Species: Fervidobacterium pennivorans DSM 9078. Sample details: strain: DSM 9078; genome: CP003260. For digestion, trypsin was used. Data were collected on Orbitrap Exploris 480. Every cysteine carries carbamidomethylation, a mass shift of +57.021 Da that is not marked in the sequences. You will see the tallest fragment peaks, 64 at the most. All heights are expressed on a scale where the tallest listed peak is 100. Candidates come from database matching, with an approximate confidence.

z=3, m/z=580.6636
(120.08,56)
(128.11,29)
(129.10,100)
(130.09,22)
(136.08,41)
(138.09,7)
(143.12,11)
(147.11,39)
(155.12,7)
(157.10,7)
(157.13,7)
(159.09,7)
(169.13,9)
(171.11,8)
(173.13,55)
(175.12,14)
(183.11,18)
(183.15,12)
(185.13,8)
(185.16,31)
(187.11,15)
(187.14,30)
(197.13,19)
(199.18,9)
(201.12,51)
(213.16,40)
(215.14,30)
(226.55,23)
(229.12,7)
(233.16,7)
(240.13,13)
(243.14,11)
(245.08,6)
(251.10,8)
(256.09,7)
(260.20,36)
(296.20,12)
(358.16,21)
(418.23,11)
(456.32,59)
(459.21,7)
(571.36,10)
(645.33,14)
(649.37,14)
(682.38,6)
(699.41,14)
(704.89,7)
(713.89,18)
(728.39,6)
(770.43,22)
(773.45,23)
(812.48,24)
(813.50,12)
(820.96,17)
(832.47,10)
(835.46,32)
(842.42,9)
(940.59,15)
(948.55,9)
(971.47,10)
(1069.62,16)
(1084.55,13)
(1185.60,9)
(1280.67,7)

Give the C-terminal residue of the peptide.
Lysine [K].

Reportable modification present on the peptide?
No reportable modification.

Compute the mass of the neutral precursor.
From (m/z − 1.00728) × 3 we get 1738.969 Da.

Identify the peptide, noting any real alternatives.
* VTLEDIEKIQDPVLK (prob. 0.99)

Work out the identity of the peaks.
y1-H2O at 129.10, y1-NH3 at 130.09, y1 at 147.11, a2 at 173.13, b2-H2O at 183.11, b2 at 201.12, y2 at 260.20, b3-H2O at 296.20, int. LED at 358.16, y4 at 456.32, int. TLED at 459.21, y11 2+ at 649.37, y6-NH3 at 682.38, y6 at 699.41, y12-H2O 2+ at 704.89, y12 2+ at 713.89, y13 2+ at 770.43, y7 at 812.48, y14 2+ at 820.96, y8 at 940.59, y9 at 1069.62

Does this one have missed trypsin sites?
The sequence shows 1: after K8.

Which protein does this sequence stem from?
Galactokinase (Ferpe_0844, H9UBR7), residues 223 to 237.

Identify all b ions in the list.
b2.

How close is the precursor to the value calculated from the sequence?
By calculation the m/z is 580.6645, which means an error of -1.5 ppm.